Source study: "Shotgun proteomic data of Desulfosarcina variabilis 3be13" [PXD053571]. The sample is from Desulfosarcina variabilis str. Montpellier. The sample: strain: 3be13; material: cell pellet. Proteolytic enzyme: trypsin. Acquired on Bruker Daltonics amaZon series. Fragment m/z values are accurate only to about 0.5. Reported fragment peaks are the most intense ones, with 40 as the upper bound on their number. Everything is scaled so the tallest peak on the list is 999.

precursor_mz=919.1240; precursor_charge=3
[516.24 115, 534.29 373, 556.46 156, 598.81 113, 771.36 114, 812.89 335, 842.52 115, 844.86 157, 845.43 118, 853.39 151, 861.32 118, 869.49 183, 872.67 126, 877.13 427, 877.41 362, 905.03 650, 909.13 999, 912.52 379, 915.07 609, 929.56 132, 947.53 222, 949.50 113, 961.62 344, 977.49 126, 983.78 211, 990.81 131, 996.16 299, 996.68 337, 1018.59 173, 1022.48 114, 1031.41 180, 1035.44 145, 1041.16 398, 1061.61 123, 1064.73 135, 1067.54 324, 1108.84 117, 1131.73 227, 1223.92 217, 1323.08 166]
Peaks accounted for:
| m/z | ion |
|---|---|
| 534.29 | y8²⁺ |
| 598.81 | y9²⁺ |
| 812.89 | y13²⁺ |
| 844.86 | b16²⁺ |
| 869.49 | y14²⁺ |
| 905.03 | y15²⁺ |
| 929.56 | b9-H2O |
| 947.53 | b9 |
| 961.62 | y16²⁺ |
| 1018.59 | b10 |
| 1061.61 | y18²⁺ |
| 1067.54 | y8 |
| 1131.73 | b11 |
Match: MSSWAASLIAIEEGLEPNYQMVC(cam)R 0.45; alternatively MSSWAASLLAIEEGLEPNYQMVC(cam)R 0.45